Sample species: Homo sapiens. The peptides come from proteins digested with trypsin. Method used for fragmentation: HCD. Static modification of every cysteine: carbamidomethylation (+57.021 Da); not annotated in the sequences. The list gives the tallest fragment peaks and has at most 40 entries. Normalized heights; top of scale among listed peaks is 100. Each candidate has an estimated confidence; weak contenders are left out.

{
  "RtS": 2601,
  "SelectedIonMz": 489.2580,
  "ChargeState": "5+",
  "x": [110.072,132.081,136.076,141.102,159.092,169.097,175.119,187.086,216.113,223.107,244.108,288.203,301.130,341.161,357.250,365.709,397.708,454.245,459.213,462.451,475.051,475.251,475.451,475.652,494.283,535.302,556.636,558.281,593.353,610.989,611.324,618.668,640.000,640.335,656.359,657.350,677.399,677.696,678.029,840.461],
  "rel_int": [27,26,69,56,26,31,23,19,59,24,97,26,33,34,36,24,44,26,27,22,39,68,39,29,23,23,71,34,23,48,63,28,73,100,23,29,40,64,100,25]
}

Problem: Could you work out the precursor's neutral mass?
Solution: With 1.00728 as the proton mass, (m/z − 1.00728) × 5 = 2441.254 Da.

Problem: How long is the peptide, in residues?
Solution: Its length is 21 residues.

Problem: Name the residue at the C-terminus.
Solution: It is arginine (R).

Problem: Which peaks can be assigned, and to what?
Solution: y1 +R (175.12), y3 +HM(ox) (459.21), y4 +V (558.28), y5 +V (657.35), y6^2 +H (397.71), y14^3 (556.64), y15^3 +Y (610.99), y16^3 +S (640.00), y17^3 +L (677.70), y20^5 +PGW (475.05), b2 +AP (169.10), y4-64 (494.28), y5-64 (593.35), y6-64^2 (365.71), a2 (141.10), precursor^4 (611.32), internal-GW-28 (216.11), internal-GW (244.11), internal-PGW (341.16), internal-PGWL (454.25), imm H (110.07), imm Y (136.08), imm W (159.09), y20^5 isotope (475.25), y20^5 2nd isotope (475.45), y20^5 3rd isotope (475.65), y16^3 isotope (640.34), y17^3 isotope (678.03)

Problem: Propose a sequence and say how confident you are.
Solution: APGWLSYSLRFGGQKHVVHM(ox)R
Posterior probability: 0.99
Alternative assignments: n/a